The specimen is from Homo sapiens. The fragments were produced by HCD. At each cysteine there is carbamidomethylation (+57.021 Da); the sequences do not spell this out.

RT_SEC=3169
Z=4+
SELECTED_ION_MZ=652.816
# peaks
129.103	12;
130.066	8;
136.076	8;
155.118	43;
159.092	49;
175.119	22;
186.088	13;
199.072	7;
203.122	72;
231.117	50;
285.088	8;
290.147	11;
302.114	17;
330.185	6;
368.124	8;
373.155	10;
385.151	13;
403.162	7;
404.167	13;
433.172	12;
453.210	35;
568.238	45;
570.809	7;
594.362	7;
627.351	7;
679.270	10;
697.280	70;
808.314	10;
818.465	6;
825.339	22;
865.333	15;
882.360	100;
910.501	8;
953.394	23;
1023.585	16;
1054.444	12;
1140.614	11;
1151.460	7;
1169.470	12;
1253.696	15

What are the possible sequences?
VMVDSKPVNLGLWDTAGQEDYDR
Conf.: very strong
Could also be: -

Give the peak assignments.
{"136.076": "Imm-Y", "159.092": "Imm-W", "175.119": "y1", "186.088": "int GQ", "203.122": "a2", "231.117": "b2", "290.147": "y2", "302.114": "int WD", "330.185": "b3", "385.151": "int WDT-H2O", "403.162": "int WDT", "404.167": "y6-H2O 2+", "433.172": "y7-NH3 2+", "453.210": "y3", "568.238": "y4", "570.809": "b11 2+", "594.362": "int PVNLGL", "627.351": "b12 2+", "679.270": "y5-H2O", "697.280": "y5", "808.314": "y6-NH3", "825.339": "y6", "865.333": "y7-NH3", "882.360": "y7", "953.394": "y8", "1054.444": "y9", "1140.614": "b11", "1151.460": "y10-H2O", "1169.470": "y10", "1253.696": "b12"}

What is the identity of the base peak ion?
For m/z 882.360, the assignment is y7: the last 7 residues (GQEDYDR), charge 1+.

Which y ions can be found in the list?
y1, y2, y3, y4, y5, y6, y7, y8, y9 and y10.